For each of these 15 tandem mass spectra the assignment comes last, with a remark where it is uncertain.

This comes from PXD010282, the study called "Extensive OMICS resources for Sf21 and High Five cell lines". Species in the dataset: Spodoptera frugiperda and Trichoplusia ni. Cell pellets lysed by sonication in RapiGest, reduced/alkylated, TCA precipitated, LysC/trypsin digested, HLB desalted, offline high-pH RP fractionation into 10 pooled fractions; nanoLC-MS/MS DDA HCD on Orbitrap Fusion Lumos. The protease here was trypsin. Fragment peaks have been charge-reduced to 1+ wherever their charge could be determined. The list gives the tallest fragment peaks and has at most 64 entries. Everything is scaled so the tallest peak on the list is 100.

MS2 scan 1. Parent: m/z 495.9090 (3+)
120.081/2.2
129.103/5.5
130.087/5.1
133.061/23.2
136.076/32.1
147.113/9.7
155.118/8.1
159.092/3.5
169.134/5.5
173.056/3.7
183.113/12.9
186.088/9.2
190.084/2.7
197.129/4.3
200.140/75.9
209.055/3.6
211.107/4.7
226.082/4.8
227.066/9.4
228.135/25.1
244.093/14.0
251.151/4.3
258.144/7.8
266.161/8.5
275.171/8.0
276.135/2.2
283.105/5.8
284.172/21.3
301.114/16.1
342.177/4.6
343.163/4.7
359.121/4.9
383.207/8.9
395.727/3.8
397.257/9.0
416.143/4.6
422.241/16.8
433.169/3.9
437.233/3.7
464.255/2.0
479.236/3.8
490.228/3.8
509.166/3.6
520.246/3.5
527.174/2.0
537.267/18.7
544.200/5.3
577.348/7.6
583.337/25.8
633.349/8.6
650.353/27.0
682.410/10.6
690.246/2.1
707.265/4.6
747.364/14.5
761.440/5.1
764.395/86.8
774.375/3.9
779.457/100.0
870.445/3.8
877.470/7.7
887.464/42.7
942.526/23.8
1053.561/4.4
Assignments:
129.103,y1-H2O
130.087,y1-NH3
136.076,imm. Y
147.113,y1
159.092,imm. W
226.082,b2-H2O
227.066,b2-NH3
244.093,b2
266.161,y2-H2O
284.172,y2
301.114,int QN(+0.98)G
359.121,b3
383.207,int PVW
397.257,y3
416.143,b4
437.233,int WLH
527.174,b5-NH3
544.200,b5
583.337,y4
633.349,int PVWLH
682.410,y5
707.265,b6
779.457,y6
942.526,y7
1053.561,y8-NH3
Top candidate: DQN(+0.98)GQYPVWLHK
Certainty: almost certain, 99%
Theoretical neutral mass: 1484.7048 Da | Explained intensity: 42% | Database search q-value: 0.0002 | Order not fixed by the main ion series: D1-Q2

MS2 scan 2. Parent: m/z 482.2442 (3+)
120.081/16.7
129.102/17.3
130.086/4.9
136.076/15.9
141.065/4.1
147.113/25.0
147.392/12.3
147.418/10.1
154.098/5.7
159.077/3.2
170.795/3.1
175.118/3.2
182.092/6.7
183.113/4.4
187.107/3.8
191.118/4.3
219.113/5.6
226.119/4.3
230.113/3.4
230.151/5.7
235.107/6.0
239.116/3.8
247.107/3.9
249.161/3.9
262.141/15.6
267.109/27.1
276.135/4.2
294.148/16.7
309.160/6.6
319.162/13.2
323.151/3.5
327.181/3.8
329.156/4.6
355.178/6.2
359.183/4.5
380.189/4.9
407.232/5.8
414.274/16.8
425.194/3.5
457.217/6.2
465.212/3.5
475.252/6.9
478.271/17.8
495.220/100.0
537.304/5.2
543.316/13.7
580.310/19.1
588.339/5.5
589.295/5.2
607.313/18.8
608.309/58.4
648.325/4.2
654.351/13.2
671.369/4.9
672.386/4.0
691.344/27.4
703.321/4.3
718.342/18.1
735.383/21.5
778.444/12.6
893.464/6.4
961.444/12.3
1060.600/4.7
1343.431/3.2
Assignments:
129.102,y1-H2O
130.086,y1-NH3
147.113,y1
230.113,int TQ
230.151,y2-CH4SO
239.116,a2
267.109,b2
276.135,y2-H2O
294.148,y2
355.178,b6²⁺
359.183,y6-H2O²⁺
380.189,b3
407.232,y3
414.274,y4-CH4SO
475.252,y8²⁺
478.271,y4
495.220,b4
543.316,y5-CH4SO
580.310,y10-H2O²⁺
589.295,y5-H2O
607.313,y5
608.309,b5
671.369,y6-CH4SO
691.344,b6-H2O
718.342,y6-NH3
Top candidate: HELDITQEALM(+15.99)K selected as M+1
Certainty: almost certain, 99%
Theoretical neutral mass: 1442.7075 Da | Explained intensity: 61% | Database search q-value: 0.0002 | Order not fixed by the main ion series: H1-E2

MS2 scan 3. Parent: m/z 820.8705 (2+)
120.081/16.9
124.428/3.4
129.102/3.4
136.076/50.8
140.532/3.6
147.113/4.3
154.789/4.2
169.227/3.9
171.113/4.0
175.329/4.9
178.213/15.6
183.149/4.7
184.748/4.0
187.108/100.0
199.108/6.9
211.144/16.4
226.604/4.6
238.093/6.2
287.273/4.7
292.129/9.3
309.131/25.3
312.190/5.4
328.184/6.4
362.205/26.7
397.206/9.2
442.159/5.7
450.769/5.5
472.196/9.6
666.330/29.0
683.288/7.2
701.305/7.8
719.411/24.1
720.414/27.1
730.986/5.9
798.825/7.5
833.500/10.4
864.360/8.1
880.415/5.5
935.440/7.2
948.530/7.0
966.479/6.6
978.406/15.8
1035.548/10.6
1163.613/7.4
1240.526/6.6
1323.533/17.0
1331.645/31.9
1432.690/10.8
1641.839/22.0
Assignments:
120.081,imm. F
136.076,imm. Y
183.149,int LP-CO
187.108,y2
211.144,int LP
238.093,b2
292.129,int QY
309.131,b3
312.190,int TLP
472.196,b4
683.288,b6-H2O
701.305,b6
864.360,b7
978.406,b8
1323.533,b11-H2O
Top candidate: (+43.01)-GHAYTQYNFDTLPA
Certainty: highly likely, 90%
Theoretical neutral mass: 1639.7267 Da | Explained intensity: 47% | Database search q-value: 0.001 | Order not fixed by the main ion series: G1-H2, T5-Q6, F9-L12, P13-A14

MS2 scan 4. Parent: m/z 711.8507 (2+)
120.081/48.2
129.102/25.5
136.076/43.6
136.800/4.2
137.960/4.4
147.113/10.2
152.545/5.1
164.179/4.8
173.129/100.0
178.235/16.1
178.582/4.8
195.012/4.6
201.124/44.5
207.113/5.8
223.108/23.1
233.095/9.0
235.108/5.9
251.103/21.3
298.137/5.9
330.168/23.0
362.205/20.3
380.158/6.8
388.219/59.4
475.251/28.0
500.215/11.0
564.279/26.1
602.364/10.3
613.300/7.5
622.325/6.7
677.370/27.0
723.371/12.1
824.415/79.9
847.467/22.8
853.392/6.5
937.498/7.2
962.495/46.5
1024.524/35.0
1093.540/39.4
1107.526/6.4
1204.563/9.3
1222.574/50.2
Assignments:
129.102,y1-H2O
147.113,y1
173.129,a2
201.124,b2
330.168,b3
362.205,y4
564.279,y5
677.370,y6
847.467,y8
962.495,y9
1093.540,y10
1204.563,y11-H2O
1222.574,y11
Top candidate: SIEMDGLLW(+15.99)GASK
Certainty: highly likely, 90%
Theoretical neutral mass: 1421.6861 Da | Explained intensity: 48% | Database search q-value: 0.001 | Order not fixed by the main ion series: S1-I2, G6-L7, G10-S12

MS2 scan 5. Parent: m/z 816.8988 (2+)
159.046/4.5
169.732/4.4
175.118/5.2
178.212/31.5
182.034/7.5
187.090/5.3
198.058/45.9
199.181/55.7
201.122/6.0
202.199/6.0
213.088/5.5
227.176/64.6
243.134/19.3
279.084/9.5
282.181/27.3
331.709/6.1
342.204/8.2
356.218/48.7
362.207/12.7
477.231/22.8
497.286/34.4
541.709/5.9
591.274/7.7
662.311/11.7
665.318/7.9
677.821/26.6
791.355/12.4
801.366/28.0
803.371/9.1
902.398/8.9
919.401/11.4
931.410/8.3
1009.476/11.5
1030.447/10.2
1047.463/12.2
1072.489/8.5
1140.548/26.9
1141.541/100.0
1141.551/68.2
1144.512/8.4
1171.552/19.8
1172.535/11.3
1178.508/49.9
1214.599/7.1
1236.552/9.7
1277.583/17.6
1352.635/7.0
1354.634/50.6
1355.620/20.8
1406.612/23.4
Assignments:
199.181,a2
227.176,b2
243.134,int LE
342.204,int LEV
356.218,b3
362.207,y3
477.231,y4
591.274,y5
662.311,y6
791.355,y7
919.401,y8
1030.447,y9-NH3
1047.463,y9
1178.508,y10
1277.583,y11
1354.634,b12-H2O
1355.620,b12-NH3
1406.612,y12
Top candidate: ILEVMQQEANN(+0.98)TNK
Certainty: highly likely, 90%
Theoretical neutral mass: 1631.7825 Da | Explained intensity: 45% | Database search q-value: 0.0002 | Order not fixed by the main ion series: T12-K14

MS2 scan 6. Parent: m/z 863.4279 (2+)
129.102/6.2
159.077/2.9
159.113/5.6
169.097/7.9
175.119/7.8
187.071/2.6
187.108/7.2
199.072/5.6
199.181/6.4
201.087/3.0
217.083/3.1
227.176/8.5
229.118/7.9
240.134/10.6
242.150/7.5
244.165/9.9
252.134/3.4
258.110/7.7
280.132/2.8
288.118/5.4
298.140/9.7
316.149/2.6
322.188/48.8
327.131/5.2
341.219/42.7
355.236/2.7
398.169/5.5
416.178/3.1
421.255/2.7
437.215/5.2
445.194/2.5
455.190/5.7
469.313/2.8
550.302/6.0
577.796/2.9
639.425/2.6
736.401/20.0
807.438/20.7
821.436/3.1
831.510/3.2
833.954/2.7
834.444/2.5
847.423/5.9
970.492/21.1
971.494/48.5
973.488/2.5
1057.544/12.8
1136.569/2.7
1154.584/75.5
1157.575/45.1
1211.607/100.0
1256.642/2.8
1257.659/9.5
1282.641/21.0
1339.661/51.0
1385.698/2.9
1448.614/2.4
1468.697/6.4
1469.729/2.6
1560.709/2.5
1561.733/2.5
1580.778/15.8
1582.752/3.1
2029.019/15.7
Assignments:
159.077,int SA
159.113,a2
169.097,b2-H2O
175.119,y1
187.071,int EG
187.108,b2
201.087,int AE
229.118,int LN(+0.98)
240.134,b3-H2O
258.110,int AEG
288.118,int SAE
322.188,y2
437.215,y3
550.302,y4
577.796,y10²⁺
736.401,y6
807.438,y7
970.492,y8
1136.569,y10-H2O
1154.584,y10
1211.607,y11
1282.641,y12
1339.661,y13
1468.697,y14
Top candidate: VSAEGAGPSYASVLN(+0.98)FR
Certainty: almost certain, 99%
Theoretical neutral mass: 1724.8370 Da | Explained intensity: 58% | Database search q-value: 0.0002 | Order not fixed by the main ion series: V1-S2, P8-S9, S12-V13

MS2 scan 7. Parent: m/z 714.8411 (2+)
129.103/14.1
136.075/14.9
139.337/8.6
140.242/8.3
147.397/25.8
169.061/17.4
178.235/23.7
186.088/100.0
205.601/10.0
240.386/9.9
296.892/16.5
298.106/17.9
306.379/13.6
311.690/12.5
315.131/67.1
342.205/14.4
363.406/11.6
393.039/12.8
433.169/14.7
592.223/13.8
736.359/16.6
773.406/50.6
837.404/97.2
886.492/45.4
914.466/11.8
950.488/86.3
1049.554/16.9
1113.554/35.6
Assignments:
129.103,y1-H2O
136.075,imm. Y
169.061,b2-NH3
186.088,b2
298.106,b3-NH3
315.131,b3
736.359,y6
773.406,y7-CH4SO
837.404,y7
886.492,y8-CH4SO
950.488,y8
1049.554,y9-CH4SO
1113.554,y9
Top candidate: ANEYLTEM(+15.99)VDVK selected as M+1
Certainty: highly likely, 90%
Theoretical neutral mass: 1426.6650 Da | Explained intensity: 74% | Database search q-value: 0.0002 | Order not fixed by the main ion series: A1-N2, E7-K12

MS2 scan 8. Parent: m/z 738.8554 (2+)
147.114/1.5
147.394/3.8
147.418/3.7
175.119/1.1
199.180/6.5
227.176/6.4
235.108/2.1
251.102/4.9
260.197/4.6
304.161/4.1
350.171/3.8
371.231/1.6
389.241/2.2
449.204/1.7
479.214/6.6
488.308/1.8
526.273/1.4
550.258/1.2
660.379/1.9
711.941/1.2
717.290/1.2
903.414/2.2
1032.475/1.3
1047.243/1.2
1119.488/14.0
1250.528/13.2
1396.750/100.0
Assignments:
175.119,y1
199.180,a2
227.176,b2
304.161,y2
903.414,y7
1119.488,y9
1250.528,y10
Top candidate: ILMSENEQLN(+0.98)ER
Certainty: more likely than not, 65%
Next best: ILMSEN(+0.98)EQLNER [less likely, 30%]
The fragments leave the site open.

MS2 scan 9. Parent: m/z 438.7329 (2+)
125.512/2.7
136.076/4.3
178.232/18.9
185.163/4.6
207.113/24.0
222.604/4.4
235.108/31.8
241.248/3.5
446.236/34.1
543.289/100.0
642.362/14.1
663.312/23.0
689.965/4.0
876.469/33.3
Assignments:
136.076,imm. Y
207.113,a2
235.108,b2
446.236,y4
543.289,y5
642.362,y6
Top candidate: AYVPPSSR
Certainty: more likely than not, 80%
Next best: other [less likely, 20%]

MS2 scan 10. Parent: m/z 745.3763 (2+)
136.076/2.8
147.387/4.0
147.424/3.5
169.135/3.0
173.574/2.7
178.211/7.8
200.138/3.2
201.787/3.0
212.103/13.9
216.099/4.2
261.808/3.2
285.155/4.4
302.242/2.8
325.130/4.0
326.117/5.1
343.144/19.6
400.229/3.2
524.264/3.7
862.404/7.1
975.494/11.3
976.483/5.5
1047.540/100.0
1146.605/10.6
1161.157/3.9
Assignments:
136.076,imm. Y
212.103,b2
325.130,b3-H2O
326.117,b3-NH3
343.144,b3
1047.540,y8
1146.605,y9
Top candidate: NPMVPTIHFNYR selected as M+1
Certainty: more likely than not, 80%
Next best: other [less likely, 20%]

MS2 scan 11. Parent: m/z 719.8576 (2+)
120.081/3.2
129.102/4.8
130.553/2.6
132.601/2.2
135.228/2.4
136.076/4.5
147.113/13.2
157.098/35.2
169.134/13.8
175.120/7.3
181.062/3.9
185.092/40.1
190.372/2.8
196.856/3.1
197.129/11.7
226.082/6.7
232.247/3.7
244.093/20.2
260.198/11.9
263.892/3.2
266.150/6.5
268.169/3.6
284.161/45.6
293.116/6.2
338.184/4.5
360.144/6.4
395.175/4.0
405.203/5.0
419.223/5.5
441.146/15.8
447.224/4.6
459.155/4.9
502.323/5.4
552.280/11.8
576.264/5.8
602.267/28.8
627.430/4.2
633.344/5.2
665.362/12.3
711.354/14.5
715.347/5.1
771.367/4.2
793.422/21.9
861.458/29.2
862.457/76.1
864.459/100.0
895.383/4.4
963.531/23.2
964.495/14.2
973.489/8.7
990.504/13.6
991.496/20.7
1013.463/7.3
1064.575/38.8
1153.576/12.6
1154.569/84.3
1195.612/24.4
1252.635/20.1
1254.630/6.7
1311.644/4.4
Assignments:
129.102,y1-H2O
136.076,imm. Y
147.113,y1
157.098,a2
185.092,b2
260.198,y2
266.150,b3-H2O
284.161,b3
360.144,int PMM
447.224,b4
502.323,y4
576.264,b5
602.267,int PMMLE
861.458,y7
862.457,y7 isotope
990.504,y8
1252.635,y10
Top candidate: SPVYEPMMLEIK selected as M+2
Certainty: highly likely, 90%
Theoretical neutral mass: 1435.7091 Da | Explained intensity: 38% | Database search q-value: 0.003 | Order not fixed by the main ion series: S1-P2, P6-M8, L9-E10
Further peaks fit a co-eluting peptide: QDMTVAQLFTER [z=2] - y1 175.120, b2 244.093, y4 552.280, y5 665.362, y6 793.422, y7 864.459, y8 963.531, y9 1064.575, y10 1195.612

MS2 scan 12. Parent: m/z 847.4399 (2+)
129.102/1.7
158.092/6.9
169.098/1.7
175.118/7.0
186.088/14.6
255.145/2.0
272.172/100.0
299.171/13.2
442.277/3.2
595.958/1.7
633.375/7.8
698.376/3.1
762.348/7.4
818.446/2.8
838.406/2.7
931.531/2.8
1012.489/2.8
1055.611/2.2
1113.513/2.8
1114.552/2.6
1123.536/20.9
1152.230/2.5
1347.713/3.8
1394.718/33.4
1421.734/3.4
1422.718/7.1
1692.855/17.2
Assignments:
158.092,a2
169.098,int PA
175.118,y1
186.088,b2
255.145,y2-NH3
272.172,y2
299.171,b3
633.375,int PALTHL
762.348,y6
818.446,b8
931.531,b9
1012.489,y8
1113.513,y9
1394.718,y12
1421.734,b13
Top candidate: NALPALTHLPYDDPR selected as M+1
Certainty: almost certain, 99%
Theoretical neutral mass: 1691.8631 Da | Explained intensity: 75% | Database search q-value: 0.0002 | Order not fixed by the main ion series: N1-A2, P4-L6, P10-D13

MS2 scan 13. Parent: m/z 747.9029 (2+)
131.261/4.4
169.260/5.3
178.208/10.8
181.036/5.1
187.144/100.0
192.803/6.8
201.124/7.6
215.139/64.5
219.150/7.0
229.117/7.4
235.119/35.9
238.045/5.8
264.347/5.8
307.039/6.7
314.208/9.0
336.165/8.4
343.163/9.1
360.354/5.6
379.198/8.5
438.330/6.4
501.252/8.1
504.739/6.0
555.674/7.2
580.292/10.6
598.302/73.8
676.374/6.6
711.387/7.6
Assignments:
187.144,a2
201.124,int VE-CO
215.139,b2
229.117,int VE
235.119,int PH
314.208,b3
336.165,int PHT
343.163,int VEN
501.252,y4
580.292,y5-H2O
598.302,y5
711.387,y6
Top candidate: TIVENVQLPHTLM
Certainty: highly likely, 90%
Theoretical neutral mass: 1493.7912 Da | Explained intensity: 78% | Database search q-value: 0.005 | Termini: one end was not made by the enzyme | Order not fixed by the main ion series: T1-I2, E4-Q7, H10-M13

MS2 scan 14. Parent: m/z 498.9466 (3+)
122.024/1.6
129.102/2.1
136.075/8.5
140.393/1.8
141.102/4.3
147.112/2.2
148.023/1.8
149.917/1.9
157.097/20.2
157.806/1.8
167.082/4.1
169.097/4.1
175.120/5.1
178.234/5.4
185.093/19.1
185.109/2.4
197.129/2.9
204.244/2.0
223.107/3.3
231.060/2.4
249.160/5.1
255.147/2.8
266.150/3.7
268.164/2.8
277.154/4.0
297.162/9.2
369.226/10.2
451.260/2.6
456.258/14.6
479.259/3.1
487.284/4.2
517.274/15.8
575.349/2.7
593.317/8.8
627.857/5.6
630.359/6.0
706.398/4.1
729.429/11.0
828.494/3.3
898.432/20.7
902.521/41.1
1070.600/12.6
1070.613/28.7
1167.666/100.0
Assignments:
141.102,int AP-CO
157.097,int PS-CO
167.082,int PS-H2O
169.097,int AP
175.120,y1
185.093,int PS
197.129,int PV
255.147,y2-NH3
266.150,int PPA
268.164,int APV
297.162,y5²⁺
369.226,y3
456.258,y4
487.284,y9²⁺
593.317,y5
627.857,y12²⁺
706.398,y6
902.521,y8
1070.613,y10
1167.666,y11
Top candidate: AAPSPPAPVLHSPPR selected as M+1
Certainty: almost certain, 99%
Theoretical neutral mass: 1492.8150 Da | Explained intensity: 70% | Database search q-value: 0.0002 | Order not fixed by the main ion series: A1-P3, P8-V9

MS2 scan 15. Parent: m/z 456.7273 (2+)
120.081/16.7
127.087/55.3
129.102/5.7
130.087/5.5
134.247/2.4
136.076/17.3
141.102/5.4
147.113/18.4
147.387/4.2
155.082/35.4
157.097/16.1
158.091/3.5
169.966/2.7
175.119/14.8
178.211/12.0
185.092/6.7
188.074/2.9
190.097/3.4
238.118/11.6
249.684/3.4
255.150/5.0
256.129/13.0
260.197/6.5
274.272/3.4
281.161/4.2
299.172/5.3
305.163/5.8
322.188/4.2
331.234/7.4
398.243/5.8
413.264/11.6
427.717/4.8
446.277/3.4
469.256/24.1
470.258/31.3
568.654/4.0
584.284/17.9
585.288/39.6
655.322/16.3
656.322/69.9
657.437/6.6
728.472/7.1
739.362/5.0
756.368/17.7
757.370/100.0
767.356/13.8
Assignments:
120.081,imm. F
127.087,a2
155.082,b2
158.091,y1-NH3
175.119,y1
238.118,b3-H2O
256.129,b3
305.163,y2-NH3
322.188,y2
469.256,y3
584.284,y4
585.288,y4 isotope
655.322,y5
656.322,y5 isotope
756.368,y6
757.370,y6 isotope
Top candidate: GPTADFFR selected as M+2
Certainty: almost certain, 99%
Theoretical neutral mass: 909.4345 Da | Explained intensity: 66% | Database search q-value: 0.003 | Order not fixed by the main ion series: G1-P2